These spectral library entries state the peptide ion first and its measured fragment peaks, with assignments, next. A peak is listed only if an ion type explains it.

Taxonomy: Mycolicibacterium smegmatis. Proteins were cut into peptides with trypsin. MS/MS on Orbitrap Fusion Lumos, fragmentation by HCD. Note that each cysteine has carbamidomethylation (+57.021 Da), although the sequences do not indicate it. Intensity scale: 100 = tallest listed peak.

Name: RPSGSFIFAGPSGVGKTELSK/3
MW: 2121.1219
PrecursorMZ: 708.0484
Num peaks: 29
157.097 6 GV internal
185.091 5 PS internal
219.112 5 FA internal
234.143 22 y2
347.227 8 y3
373.202 16 b7²⁺
446.735 27 b8²⁺
476.270 6 y4
482.255 13 b9²⁺
510.765 11 b10²⁺
551.806 82 y11²⁺
580.317 51 y12²⁺
615.835 24 y13²⁺
632.312 31 b6
689.370 8 y14²⁺
745.396 100 b7
762.432 38 y7
861.497 10 y8
864.469 9 a8
892.464 42 b8
918.522 31 y9
935.505 20 a9
963.500 56 b9
1005.554 15 y10
1020.521 70 b10
1102.603 40 y11
1159.626 37 y12
1230.659 14 y13
1377.728 6 y14
Probability: 0.99

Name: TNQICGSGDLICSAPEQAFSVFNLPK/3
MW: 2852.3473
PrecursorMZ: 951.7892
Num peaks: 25
199.107 15 PE-CO internal
216.096 17 b2
226.155 17 y2-H2O
227.101 32 PE internal
244.164 84 y2
327.128 17 b3-NH3
344.155 71 b3
355.160 56 PEQ internal
357.247 25 y3
457.240 34 b4
471.288 20 y4
617.266 18 b5
618.358 40 y5
679.860 19 y12-H2O²⁺
688.861 60 y12²⁺
717.426 23 y6
804.457 69 y7
933.369 50 b9
1022.559 56 y9
1028.444 16 b10-H2O
1029.433 21 b10-NH3
1046.454 39 b10
1150.622 30 y10
1159.531 23 b11
1376.713 100 y12
Probability: 0.99

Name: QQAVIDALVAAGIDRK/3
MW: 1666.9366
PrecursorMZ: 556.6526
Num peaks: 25
143.117 20 AV-CO internal
171.112 10 AV internal
240.097 38 b2-NH3
300.155 19 IDA internal
303.213 17 y2
311.134 56 b3-NH3
365.712 26 y7²⁺
399.222 17 AVID internal
410.202 15 b4-NH3
415.248 13 y8²⁺
550.647 25 precursor-H2O³⁺
550.981 33 precursor-H2O³⁺ isotope
564.821 11 y11²⁺
565.322 15 y11²⁺ isotope
588.344 56 y5
621.363 53 y12²⁺
659.382 64 y6
670.897 20 y13²⁺
706.415 23 y14²⁺
708.364 32 b7-H2O
726.374 18 b7
730.418 100 y7
821.449 37 b8-H2O
829.486 57 y8
839.455 12 b8
Probability: 0.99